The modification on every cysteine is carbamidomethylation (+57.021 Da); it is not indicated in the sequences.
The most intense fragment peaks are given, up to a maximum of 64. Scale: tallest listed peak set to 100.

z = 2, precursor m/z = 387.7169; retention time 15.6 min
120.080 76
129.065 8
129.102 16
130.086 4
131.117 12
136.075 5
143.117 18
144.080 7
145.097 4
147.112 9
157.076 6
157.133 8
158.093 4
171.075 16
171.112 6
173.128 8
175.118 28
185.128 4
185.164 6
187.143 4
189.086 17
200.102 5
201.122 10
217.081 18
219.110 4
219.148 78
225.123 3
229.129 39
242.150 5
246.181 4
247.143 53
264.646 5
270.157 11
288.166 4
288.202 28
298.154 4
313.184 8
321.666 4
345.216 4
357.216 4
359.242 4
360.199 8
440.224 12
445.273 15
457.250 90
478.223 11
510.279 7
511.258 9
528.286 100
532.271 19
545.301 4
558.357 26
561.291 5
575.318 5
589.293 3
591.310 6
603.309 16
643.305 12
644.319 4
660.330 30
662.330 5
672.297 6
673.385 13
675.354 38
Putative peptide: VFAPGQR
Posterior probability: 98%
Formula: C35H55N11O9
Precursor error: +1.1 ppm
Share of listed intensity explained: 54%
Bond coverage: 5 of 6
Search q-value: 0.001
Protein: Protein lin-54 (lin-54, Q95QD7)
Residues: 168-174
Organism: Caenorhabditis elegans
Stretches of unproven order: G5-Q6
Assigned peaks: {"528.286": "y5+", "457.250": "y4+", "219.148": "a2+", "120.080": "imm F", "247.143": "b2+", "229.129": "y4++", "675.354": "y6+", "175.118": "y1+", "440.224": "y4-NH3+", "511.258": "y5-NH3+", "360.199": "y3+", "264.646": "y5++", "219.110": "internal FA", "158.093": "y1-NH3+"}

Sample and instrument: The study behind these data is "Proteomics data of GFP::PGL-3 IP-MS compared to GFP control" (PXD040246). Species: Caenorhabditis elegans. Sample details: material: embryos; treatment: heat stress (26 °C); extract: GFP-Trap immunoprecipitation. The digesting enzyme was trypsin. Mass spectrometer: Orbitrap Exploris 480. Fragmentation method: HCD.